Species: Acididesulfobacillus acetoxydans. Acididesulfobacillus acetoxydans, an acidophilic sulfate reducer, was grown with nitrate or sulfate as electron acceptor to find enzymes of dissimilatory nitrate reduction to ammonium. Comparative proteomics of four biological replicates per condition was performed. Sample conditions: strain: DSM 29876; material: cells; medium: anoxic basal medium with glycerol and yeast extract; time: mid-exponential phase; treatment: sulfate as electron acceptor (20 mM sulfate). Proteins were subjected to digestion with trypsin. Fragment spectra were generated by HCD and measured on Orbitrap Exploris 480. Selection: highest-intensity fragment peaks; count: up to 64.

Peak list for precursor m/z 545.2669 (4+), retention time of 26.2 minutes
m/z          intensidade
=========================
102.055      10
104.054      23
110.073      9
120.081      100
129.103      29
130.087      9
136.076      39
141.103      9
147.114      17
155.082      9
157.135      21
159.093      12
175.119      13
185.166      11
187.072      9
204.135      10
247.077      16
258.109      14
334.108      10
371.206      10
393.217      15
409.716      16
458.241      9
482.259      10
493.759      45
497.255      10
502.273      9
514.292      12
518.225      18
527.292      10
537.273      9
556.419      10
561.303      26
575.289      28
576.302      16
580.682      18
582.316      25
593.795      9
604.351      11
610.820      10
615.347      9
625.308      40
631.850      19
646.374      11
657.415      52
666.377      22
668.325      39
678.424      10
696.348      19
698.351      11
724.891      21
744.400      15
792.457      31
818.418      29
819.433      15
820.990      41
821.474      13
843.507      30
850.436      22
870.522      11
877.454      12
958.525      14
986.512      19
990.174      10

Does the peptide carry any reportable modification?
Yes, this peptide has oxidation on M17.

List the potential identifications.
AKRFEADPAYADFATMM[Oxidation]VK 90%; AKRFEADPAYADFATM[Oxidation]MVK 10%

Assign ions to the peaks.
102.055 imm E
104.054 imm M
120.081 imm F
129.103 y1-H2O
130.087 y1-NH3
136.076 imm Y
147.114 y1
393.217 y3
409.716 b7^2
458.241 b8^2
493.759 b9^2
518.225 internal PAYAD
575.289 b10^2
625.308 y5
668.325 b12^2
696.348 y6
818.418 b7
986.512 b9

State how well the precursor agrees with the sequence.
Error +4.6 ppm vs. calculated m/z 545.2644.

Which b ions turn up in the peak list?
b7, b8, b9, b10 and b12.